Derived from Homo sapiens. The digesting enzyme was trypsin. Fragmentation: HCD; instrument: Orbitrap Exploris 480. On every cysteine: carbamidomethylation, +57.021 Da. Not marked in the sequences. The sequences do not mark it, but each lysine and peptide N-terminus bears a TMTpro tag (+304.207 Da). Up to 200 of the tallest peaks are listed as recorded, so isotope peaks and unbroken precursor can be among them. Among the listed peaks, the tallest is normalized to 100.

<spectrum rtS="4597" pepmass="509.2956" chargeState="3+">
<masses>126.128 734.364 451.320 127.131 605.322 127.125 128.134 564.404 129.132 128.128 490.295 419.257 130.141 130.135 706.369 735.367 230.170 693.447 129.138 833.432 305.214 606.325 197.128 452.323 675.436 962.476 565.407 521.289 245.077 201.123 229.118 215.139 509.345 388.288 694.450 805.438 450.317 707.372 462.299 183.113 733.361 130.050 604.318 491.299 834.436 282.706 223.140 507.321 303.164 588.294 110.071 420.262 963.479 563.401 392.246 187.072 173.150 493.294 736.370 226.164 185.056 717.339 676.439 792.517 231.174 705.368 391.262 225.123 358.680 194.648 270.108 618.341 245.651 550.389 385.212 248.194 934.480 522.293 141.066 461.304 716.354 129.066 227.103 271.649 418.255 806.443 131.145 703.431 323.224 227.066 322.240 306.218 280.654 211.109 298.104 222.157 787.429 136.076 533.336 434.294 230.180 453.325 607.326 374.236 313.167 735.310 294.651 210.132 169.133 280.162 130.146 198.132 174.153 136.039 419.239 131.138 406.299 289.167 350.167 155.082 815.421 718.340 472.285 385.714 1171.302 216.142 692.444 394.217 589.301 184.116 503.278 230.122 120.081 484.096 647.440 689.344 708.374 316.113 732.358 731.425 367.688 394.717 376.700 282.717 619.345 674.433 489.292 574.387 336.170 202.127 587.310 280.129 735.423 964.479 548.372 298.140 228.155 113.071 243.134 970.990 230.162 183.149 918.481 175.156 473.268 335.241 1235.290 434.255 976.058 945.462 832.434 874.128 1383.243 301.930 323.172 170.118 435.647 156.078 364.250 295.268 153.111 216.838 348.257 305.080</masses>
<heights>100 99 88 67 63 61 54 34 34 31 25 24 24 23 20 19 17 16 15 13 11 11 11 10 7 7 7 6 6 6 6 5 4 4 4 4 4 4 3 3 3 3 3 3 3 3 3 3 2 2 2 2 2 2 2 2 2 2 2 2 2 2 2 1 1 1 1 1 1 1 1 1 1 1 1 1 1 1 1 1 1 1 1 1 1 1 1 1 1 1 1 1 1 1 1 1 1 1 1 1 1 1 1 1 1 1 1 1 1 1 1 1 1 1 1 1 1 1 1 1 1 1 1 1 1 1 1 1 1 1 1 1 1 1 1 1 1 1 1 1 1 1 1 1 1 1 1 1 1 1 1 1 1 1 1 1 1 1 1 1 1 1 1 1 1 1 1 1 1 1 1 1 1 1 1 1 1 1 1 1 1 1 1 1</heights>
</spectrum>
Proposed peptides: {"NADEVELK": 0.99}
Precursor mass error: +0.3 ppm; Bonds covered: 7 of 7; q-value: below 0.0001; Organism: Homo sapiens; Measured neutral mass: 1524.865 Da
Assigned peaks: 126.13 -> reporter | 734.36 -> b4 | 451.32 -> y1 | 127.13 -> reporter | 605.32 -> b3 | 127.13 -> reporter | 128.13 -> reporter | 564.40 -> y2 | 129.13 -> reporter | 128.13 -> reporter | 490.30 -> b2 | 419.26 -> b1 | 130.14 -> reporter | 130.14 -> reporter | 706.37 -> a4 | 735.37 -> b4 13C | 693.45 -> y3 | 129.14 -> reporter | 833.43 -> b5 | 305.21 -> intact tag | 606.33 -> b3 13C | 452.32 -> y1 13C | 675.44 -> y3-H2O | 962.48 -> b6 | 565.41 -> y2 13C | 245.08 -> DE internal | 201.12 -> EV-CO internal | 229.12 -> EV internal | 215.14 -> EL-CO internal | 694.45 -> y3 13C | 805.44 -> a5 | 707.37 -> a4 13C | 462.30 -> a2 | 491.30 -> b2 13C | 834.44 -> b5 13C | 282.71 -> y2++ | 588.29 -> b3-NH3 | 420.26 -> b1 13C | 963.48 -> b6 13C | 187.07 -> AD internal | 736.37 -> b4 13C2 | 226.16 -> y1++ | 717.34 -> b4-NH3 | 676.44 -> y3-H2O 13C | 792.52 -> y4 | 391.26 -> a1 | 225.12 -> EL-H2O internal | 934.48 -> a6 | 716.35 -> b4-H2O | 806.44 -> a5 13C | 131.15 -> reporter | 227.07 -> DE-H2O internal | 306.22 -> intact tag 13C | 211.11 -> EV-H2O internal | 298.10 -> ADE-H2O internal | 434.29 -> y1-NH3 | 453.33 -> y1 13C2 | 607.33 -> b3 13C2 | 130.15 -> reporter | 131.14 -> reporter | 815.42 -> b5-H2O | 718.34 -> b4-NH3 13C | 472.29 -> b2-H2O | 216.14 -> EL-CO internal 13C | 589.30 -> b3-NH3 13C | 230.12 -> EV internal 13C | 708.37 -> a4 13C2 | 316.11 -> ADE internal | 202.13 -> EV-CO internal 13C | 587.31 -> b3-H2O | 964.48 -> b6 13C2 | 243.13 -> EL internal | 473.27 -> b2-NH3